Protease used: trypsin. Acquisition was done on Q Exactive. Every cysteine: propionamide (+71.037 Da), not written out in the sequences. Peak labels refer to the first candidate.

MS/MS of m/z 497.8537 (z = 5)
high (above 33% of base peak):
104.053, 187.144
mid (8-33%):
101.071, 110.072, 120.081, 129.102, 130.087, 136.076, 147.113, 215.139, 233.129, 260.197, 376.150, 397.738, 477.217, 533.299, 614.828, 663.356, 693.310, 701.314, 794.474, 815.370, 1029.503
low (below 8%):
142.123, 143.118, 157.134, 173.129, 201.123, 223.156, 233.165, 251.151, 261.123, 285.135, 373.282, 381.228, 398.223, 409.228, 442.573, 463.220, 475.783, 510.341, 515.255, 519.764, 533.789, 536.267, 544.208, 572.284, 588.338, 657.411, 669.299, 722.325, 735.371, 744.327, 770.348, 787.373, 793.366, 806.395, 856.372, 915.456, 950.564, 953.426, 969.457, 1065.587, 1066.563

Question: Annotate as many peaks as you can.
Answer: 104.05 = imm M, 110.07 = imm H, 120.08 = imm F, 129.10 = y1-H2O, 130.09 = y1-NH3, 136.08 = imm Y, 147.11 = y1, 173.13 = internal SL-CO, 187.14 = y3(2+), 201.12 = internal SL, 215.14 = b2, 223.16 = internal LH-CO, 233.13 = internal PY-CO, 251.15 = internal LH, 260.20 = y2, 261.12 = internal PY, 285.14 = internal HF, 373.28 = y3, 376.15 = internal PYD, 397.74 = y6(2+), 398.22 = internal FHI, 442.57 = y11(3+), 475.78 = y8(2+), 510.34 = y4, 515.26 = b9(2+), 533.30 = y9(2+), 614.83 = y10(2+), 657.41 = y5, 663.36 = y11(2+), 669.30 = internal PYDGVH, 794.47 = y6, 915.46 = b8, 950.56 = y8, 1029.50 = b9, 1065.59 = y9

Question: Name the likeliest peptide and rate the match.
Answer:
#1 TLASLHYENMPYDGVHFHILK [very high, 99%]

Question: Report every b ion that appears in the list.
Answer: b2, b8 and b9.

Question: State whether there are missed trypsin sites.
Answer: Missed cleavages: none.

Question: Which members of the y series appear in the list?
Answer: y1, y2, y3, y4, y5, y6, y8, y9, y10 and y11.